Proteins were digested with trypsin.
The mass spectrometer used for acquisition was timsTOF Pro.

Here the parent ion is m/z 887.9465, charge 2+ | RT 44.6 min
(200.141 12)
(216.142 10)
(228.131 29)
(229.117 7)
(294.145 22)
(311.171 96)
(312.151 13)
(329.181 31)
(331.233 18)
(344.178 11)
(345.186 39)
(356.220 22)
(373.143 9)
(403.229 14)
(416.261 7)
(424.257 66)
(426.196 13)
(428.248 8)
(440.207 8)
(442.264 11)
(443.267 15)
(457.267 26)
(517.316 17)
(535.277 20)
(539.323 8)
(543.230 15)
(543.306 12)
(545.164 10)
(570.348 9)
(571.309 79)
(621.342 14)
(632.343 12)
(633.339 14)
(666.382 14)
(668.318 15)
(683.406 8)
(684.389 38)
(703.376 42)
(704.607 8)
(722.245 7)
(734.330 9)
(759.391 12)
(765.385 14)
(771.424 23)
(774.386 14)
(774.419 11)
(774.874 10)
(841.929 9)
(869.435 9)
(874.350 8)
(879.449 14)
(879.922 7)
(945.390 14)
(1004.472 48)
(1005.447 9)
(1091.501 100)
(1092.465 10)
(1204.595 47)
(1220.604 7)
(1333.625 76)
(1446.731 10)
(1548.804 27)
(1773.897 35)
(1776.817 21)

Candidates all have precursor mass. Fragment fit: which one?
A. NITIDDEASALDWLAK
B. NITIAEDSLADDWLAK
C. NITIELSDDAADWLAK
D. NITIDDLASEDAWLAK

Answer: C (NITIELSDDAADWLAK). The matched b and y ions number 9 for A, 9 for B, 17 for C and 9 for D.

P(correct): 99%
Ion assignments: 200.141 (a2), 228.131 (b2), 311.171 (b3-H2O), 312.151 (b3-NH3), 329.181 (b3), 331.233 (y3), 356.220 (IEL internal), 424.257 (b4-H2O), 442.264 (b4), 457.267 (ITIE internal), 517.316 (y4), 571.309 (b5), 632.343 (y5), 666.382 (b6-H2O), 684.389 (b6), 703.376 (y6), 765.385 (y14-H2O++), 771.424 (b7), 774.386 (y14++), 774.419 (y7), 869.435 (b8-NH3), 879.449 (prec-NH3++), 1004.472 (y9), 1091.501 (y10), 1204.595 (y11), 1333.625 (y12), 1446.731 (y13)